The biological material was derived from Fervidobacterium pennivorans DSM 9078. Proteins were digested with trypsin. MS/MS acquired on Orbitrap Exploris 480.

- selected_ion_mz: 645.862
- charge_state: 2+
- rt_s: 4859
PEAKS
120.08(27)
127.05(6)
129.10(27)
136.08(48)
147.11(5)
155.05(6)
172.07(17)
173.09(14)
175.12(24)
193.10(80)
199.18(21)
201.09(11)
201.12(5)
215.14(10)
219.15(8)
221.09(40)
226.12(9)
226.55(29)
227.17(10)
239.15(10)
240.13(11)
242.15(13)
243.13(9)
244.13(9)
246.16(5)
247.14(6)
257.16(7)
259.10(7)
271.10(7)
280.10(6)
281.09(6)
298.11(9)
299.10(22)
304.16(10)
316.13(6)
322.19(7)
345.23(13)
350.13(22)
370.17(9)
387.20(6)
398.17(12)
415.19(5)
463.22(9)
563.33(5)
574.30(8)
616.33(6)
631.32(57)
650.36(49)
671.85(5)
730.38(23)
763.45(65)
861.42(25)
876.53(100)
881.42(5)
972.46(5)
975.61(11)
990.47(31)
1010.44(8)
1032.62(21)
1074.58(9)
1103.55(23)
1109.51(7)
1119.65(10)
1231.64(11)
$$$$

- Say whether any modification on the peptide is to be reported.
  None to report.

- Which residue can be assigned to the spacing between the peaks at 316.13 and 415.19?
  It works out to 99.06, which fits valine (V) (residue mass 99.07).

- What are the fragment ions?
  y1 +R (175.12), y2 +F (322.19), y4 +QI (563.33), y5 +S (650.36), y6 +L (763.45), y7 +I (876.53), y8 +V (975.61), y9 +G (1032.62), y10 +S (1119.65), b2 +GN (172.07), b3 +S (259.10), b4 +G (316.13), b5 +V (415.19), b2-17 (155.05), b4-18 (298.11), b4-17 (299.10), b5-17 (398.17), a5 (387.20), internal-SGV-18 (226.12), internal-SGV (244.13), immonium F (120.08)

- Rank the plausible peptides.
  GNSGVILSQIFR
How sure: very strong
Likely co-fragmented peptide: GYEIIQKIEMVGNDVAR [z=3] - b2 (221.09), y2 (246.16), y3 (345.23), b3 (350.13), b4 (463.22), y5 (574.30), y6 (631.32), y7 (730.38), y8 (861.42), y9 (990.47), b9 (1074.58), y10 (1103.55), y11 (1231.64)